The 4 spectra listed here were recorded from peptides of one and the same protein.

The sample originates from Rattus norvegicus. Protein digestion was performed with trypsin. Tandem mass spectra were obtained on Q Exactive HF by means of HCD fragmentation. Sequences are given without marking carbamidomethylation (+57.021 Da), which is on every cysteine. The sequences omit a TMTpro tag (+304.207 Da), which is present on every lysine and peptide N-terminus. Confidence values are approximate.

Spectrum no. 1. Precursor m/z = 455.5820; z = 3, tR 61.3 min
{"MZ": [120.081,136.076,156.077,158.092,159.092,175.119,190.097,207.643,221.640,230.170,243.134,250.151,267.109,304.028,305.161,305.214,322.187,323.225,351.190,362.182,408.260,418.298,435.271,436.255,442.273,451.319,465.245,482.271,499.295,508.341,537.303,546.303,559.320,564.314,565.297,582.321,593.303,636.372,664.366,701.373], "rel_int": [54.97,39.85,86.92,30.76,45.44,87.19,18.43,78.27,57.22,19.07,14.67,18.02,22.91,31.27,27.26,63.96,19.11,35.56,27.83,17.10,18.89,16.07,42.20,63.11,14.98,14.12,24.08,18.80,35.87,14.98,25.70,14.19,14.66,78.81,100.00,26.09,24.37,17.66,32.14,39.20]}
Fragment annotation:
y1 175.119
y2 322.187
y3 435.271
y4 564.314
y5 701.373
y5(2+) 351.190
y7(2+) 465.245
b1 436.255
b2 565.297
b3 664.366
y1-NH3 158.092
y2-NH3 305.161
y4-H2O 546.303
a1 408.260
a2 537.303
a3 636.372
int EL 243.134
int HE 267.109
F immonium 120.081
intact tag 305.214
Proposed peptide: MEVHELFR (prob. 0.99)

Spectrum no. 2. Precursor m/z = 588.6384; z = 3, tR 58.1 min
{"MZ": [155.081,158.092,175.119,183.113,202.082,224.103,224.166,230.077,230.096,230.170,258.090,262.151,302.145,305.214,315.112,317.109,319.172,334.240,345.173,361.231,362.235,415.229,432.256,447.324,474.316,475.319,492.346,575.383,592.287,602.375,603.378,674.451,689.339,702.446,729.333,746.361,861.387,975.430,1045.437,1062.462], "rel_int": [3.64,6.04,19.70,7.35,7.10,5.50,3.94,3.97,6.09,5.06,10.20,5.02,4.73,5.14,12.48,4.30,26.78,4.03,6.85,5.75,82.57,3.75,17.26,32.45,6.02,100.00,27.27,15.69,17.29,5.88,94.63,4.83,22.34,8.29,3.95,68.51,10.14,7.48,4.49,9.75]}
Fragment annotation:
y1 175.119
y2 262.151
y3 319.172
y4 432.256
y5 592.287
y6 689.339
y6(2+) 345.173
y7 746.361
y8 861.387
y9 975.430
y10 1062.462
b1 362.235
b2 475.319
b3 603.378
b4 702.446
y1-NH3 158.092
y3-NH3 302.145
y4-NH3 415.229
y7-NH3 729.333
y10-NH3 1045.437
a1 334.240
a2 447.324
a3 575.383
a4 674.451
int GP 155.081
int SN 202.082
int ND 230.077
int PC-CO 230.096
int PC 258.090
int GPC 315.112
int SND 317.109
intact tag 305.214
Proposed peptide: GIQVSNDGPCLGSR (prob. 0.99)

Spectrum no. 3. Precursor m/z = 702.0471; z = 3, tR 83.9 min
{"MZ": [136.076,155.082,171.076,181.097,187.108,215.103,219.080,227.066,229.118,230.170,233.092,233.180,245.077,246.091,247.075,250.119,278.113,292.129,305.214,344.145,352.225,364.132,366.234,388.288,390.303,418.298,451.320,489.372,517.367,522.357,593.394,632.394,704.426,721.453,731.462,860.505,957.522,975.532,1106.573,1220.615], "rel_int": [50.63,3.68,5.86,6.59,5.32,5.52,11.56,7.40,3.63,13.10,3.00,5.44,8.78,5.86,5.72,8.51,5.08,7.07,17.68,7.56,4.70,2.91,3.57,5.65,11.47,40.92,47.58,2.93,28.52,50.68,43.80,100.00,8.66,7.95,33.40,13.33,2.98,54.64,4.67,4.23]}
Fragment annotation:
y1 451.320
y2 522.357
y3 593.394
y4 721.453
b1 418.298
b2 517.367
b3 632.394
b4 731.462
b5 860.505
b6 975.532
b7 1106.573
b8 1220.615
y4-NH3 704.426
b6-H2O 957.522
a1 390.303
a2 489.372
int VD-CO 187.108
int VD 215.103
int DM-CO 219.080
int ED-H2O 227.066
int VE 229.118
int ED 245.077
int MN 246.091
int DM 247.075
int NY-CO 250.119
int NY 278.113
int YQ 292.129
int DVE 344.145
Y immonium 136.076
intact tag 305.214
Proposed peptide: LVDVEDMNYQAAK (prob. 0.99)

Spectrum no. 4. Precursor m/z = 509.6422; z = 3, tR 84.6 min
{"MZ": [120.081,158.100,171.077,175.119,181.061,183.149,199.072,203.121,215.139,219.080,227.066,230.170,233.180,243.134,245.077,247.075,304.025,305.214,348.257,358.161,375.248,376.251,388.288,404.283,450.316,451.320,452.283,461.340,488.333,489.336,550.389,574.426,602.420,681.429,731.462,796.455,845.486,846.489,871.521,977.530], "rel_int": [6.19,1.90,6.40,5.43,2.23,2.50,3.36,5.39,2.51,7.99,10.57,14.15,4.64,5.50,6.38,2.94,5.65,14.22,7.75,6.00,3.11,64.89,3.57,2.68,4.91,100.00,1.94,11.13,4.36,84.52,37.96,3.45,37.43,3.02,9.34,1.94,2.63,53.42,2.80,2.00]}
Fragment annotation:
y1 451.320
y2 550.389
y3 681.429
y4 796.455
b1 376.251
b2 489.336
b3 602.420
b4 731.462
b5 846.489
b6 977.530
a1 348.257
a2 461.340
a3 574.426
int LE-CO 215.139
int DM-CO 219.080
int ED-H2O 227.066
int LE 243.134
int ED 245.077
int DM 247.075
int LED 358.161
intact tag 305.214
Proposed peptide: AILEDMVK (prob. 0.99)

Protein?
Long-chain-fatty-acid--CoA ligase 1 (Acsl1, P18163).

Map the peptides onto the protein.
MEVHELFR (1-8), GIQVSNDGPCLGSR (100-113), LVDVEDMNYQAAK (492-504), AILEDMVK (634-641).

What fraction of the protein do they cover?
The sequence coverage is 43 of 699 residues, equal to 6%.